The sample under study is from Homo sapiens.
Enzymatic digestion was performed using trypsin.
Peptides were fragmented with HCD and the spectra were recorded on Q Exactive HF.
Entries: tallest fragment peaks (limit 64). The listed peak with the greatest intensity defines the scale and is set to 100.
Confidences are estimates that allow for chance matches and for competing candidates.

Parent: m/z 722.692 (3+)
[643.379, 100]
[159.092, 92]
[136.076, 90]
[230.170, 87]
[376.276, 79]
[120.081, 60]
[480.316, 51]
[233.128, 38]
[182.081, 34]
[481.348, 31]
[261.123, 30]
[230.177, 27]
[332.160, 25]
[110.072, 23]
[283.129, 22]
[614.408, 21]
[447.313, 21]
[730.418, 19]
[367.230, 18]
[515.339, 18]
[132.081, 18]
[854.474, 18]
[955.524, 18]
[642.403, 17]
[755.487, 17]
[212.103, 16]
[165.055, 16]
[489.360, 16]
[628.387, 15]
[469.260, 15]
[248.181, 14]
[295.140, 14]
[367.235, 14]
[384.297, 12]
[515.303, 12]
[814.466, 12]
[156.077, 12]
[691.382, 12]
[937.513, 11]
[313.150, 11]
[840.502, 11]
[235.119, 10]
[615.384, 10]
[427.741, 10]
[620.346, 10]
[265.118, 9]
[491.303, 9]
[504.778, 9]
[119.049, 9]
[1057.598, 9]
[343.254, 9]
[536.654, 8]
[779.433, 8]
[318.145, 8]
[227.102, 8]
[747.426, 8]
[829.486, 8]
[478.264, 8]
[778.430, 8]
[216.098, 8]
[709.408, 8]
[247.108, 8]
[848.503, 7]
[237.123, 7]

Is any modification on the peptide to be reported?
Yes. What should be reported: a TMT 6/10/11-plex tag on the N-terminus.

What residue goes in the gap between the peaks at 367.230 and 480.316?
The interval measures 113.086 and matches leucine or isoleucine (L/I), residue mass 113.084.

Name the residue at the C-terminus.
Tyrosine [Y].

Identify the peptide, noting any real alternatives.
1) [+229.1629]-HLYPNTPYAYTFWTY | 0.99

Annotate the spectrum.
{"imm H": 110.072, "imm F": 120.081, "imm Y": 136.076, "imm W": 159.092, "y1": 182.081, "internal-PN": 212.103, "internal-NT": 216.098, "whole tag": 230.170, "internal-YP-CO": 233.128, "internal-YP": 261.123, "y2-H2O": 265.118, "y2": 283.129, "internal-PNT-H2O": 295.140, "internal-PNT": 313.150, "internal-PYA": 332.160, "b1": 367.230, "b5^2": 427.741, "b6-H2O^2": 469.260, "b6^2": 478.264, "b2": 480.316, "a3": 615.384, "b3": 643.379, "b5": 854.474, "b6-H2O": 937.513, "b6": 955.524}

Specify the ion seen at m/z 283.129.
The peak at m/z 283.129 is y2: the last 2 residues (TY), charge 1+.

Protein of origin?
DNA repair nuclease/redox regulator APEX1 (APEX1, P27695), residues 255 to 269.

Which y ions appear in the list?
y1 and y2.

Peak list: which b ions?
b1, b2, b3, b5 and b6.